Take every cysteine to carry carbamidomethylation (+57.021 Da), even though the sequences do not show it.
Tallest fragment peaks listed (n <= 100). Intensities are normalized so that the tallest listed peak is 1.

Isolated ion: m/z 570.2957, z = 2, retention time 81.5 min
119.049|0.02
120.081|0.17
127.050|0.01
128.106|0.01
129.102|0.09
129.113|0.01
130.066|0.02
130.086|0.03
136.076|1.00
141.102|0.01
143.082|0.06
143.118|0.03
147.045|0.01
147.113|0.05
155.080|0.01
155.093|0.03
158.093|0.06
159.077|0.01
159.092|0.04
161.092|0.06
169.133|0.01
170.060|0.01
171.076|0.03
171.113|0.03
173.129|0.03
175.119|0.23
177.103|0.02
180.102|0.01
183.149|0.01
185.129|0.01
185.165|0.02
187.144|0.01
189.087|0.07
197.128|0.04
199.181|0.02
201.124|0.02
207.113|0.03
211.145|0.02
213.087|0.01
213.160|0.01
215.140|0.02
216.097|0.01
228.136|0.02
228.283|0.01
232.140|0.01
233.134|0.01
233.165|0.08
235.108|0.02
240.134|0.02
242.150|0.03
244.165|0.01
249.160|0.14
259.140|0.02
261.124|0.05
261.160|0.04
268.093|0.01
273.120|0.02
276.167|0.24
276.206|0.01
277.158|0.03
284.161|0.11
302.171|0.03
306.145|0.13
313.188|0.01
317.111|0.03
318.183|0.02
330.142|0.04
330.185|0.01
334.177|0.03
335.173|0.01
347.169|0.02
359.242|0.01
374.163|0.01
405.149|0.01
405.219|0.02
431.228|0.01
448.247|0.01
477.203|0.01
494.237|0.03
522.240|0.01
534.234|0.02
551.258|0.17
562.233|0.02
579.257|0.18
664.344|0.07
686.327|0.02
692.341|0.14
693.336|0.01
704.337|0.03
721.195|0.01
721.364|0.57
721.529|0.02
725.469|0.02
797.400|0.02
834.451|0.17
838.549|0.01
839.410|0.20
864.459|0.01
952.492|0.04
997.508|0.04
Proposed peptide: AAYIGLGFGDR
Probability correct: 99%
Mods: none
Chemical formula: C52H78N14O15
Calculated monoisotopic mass: 1138.5771 Da
Explained intensity: 57%
Species: Bombyx mori
Neutral mass: 1138.577 Da
Termini: one end was not made by the enzyme
Order not shown by the fragments: G9-D10
Marked peaks: 136.076: immonium Y, 721.364: y7, 175.119: y1, 120.081: immonium F, 834.451: y8, 551.258: y5, 249.160: int(YI-CO), 306.145: b3, 664.344: y6, 143.082: b2, 158.093: y1-NH3, 997.508: y9, 330.142: y3-NH3, 171.113: int(IG), 704.337: y7-NH3, 207.113: int(AY-CO), 494.237: y4, 334.177: int(YIG), 277.158: int(YI), 143.118: int(IG-CO), 347.169: y3, 534.234: y5-NH3, 273.120: y2-NH3, 228.136: int(GLG), 235.108: int(AY), 318.183: int(LGF), 129.113: immonium R

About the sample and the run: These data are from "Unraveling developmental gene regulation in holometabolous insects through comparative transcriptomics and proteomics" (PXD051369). The sample under study is from Bombyx mori. Sample conditions: material: whole animal; time: pupa, day 3 post-pupation; stage: pupa. Protein cleavage by trypsin. Spectra were recorded on Orbitrap Exploris 480 using HCD fragmentation.